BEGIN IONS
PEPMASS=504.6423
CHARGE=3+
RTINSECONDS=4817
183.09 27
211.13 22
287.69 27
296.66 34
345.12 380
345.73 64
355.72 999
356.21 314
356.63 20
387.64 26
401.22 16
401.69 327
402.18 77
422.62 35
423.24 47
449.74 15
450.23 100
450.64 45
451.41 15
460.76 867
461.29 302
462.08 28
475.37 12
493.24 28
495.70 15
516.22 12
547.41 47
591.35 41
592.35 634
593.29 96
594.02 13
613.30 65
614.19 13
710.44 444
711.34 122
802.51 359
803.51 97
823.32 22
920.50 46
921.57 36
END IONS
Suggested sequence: [TMTpro]-TSVPLPPVLER
How sure: 99%
PTMs: a TMTpro tag on the N-terminus; Molecular formula: C63[13C]7H119N15[15N]2O19; Calculated monoisotopic mass: 1510.9044 Da; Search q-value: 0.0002; Source protein: Transcriptional regulatory protein CutR (KY5_5991, A0A291QH18); Species: Streptomyces formicae
Annotated peaks: y6²⁺ at 355.72, y8²⁺ at 460.76, b3 at 592.35, y6 at 710.44, b5 at 802.51, b5²⁺ at 401.69, y6+i at 711.34, b6²⁺ at 450.23, b5+i at 803.51, b3+i at 593.29, y5 at 613.30, y8 at 920.50, b2 at 493.24, y5+i at 614.19

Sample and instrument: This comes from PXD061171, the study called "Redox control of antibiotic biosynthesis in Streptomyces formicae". In terms of species, the sample is from Streptomyces formicae. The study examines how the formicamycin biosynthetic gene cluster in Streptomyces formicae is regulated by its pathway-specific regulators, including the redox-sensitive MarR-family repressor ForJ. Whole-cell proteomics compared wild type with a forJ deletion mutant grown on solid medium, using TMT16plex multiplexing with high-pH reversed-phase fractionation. Conditions of this sample: material: whole-cell biomass; medium: SFM agar; time: 5 days growth. Proteins were proteolysed with trypsin. For these measurements the instrument was Orbitrap Eclipse and fragmentation was done by CID. Fragments were measured at unit resolution, so match them within 0.5 m/z.